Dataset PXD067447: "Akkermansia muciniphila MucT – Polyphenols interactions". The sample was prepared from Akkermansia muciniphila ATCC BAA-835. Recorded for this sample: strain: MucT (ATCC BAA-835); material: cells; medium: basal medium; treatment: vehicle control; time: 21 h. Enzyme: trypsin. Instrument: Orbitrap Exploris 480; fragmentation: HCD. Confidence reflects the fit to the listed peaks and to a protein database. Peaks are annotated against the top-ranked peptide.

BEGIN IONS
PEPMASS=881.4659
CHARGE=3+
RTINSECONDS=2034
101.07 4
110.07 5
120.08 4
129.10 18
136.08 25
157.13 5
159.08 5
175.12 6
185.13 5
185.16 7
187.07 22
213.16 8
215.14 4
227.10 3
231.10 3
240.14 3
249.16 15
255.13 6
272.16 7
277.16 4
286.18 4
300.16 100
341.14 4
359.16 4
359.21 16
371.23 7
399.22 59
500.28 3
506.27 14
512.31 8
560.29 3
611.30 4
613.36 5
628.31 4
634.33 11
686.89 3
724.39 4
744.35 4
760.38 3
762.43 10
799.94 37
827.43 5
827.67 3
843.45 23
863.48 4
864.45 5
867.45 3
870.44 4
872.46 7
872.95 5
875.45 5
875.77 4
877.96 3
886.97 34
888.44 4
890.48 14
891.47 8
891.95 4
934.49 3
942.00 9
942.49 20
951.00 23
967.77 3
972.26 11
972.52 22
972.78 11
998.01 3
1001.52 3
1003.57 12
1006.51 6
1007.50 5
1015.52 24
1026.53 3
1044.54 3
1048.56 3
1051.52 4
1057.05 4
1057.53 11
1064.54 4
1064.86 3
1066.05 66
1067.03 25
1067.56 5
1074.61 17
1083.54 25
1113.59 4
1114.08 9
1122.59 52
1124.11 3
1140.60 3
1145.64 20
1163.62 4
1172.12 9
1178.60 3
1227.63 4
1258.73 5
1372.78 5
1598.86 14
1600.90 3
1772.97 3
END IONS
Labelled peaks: imm. Q 101.07, imm. F 120.08, int AL-CO 157.13, a(2) 159.08, y(1) 175.12, int AL 185.13, int LV-CO 185.16, b(2) 187.07, int LV 213.16, int IT 215.14, int PE 227.10, int TE 231.10, a(3) 272.16, b(3) 300.16, int PEN 341.14, int TEQ 359.16, y(3) 359.21, a(4) 371.23, b(4) 399.22, y(4) 506.27, b(5) 512.31, b(6) 613.36, y(5) 634.33, y(12) 2+ 686.89, b(7)-H2O 724.39, y(6) 762.43, y(14) 2+ 799.94, y(15) 2+ 843.45, precursor-H2O 3+ 875.45, y(16)-H2O 2+ 877.96, y(16) 2+ 886.97, y(7) 890.48, y(17)-H2O 2+ 942.00, y(17)-NH3 2+ 942.49, y(17) 2+ 951.00, y(8) 1003.57, y(18)-H2O 2+ 1006.51, y(18) 2+ 1015.52, b(10) 1044.54, y(19)-H2O 2+ 1057.05, y(19)-NH3 2+ 1057.53, y(19) 2+ 1066.05, y(9) 1074.61, y(20)-H2O 2+ 1113.59, y(20)-NH3 2+ 1114.08, y(20) 2+ 1122.59, y(10) 1145.64, y(21)-NH3 2+ 1163.62, y(21) 2+ 1172.12, y(11) 1258.73, y(12) 1372.78, y(14) 1598.86
Peptide: DALVITEQSSPENLAALQKQFPSR
Confidence: very strong
Modified residues: none
Formula: C115H188N32O39
Calculated monoisotopic mass: 2641.3711 Da
Precursor error: +1.8 ppm
Matched intensity: 71%
Backbone bonds with an ion: 20 of 23
Protein's organism: Akkermansia muciniphila
Neutral mass: 2641.376 Da
Residues the ladder does not order: D1-A2, P11-E12, P22-S23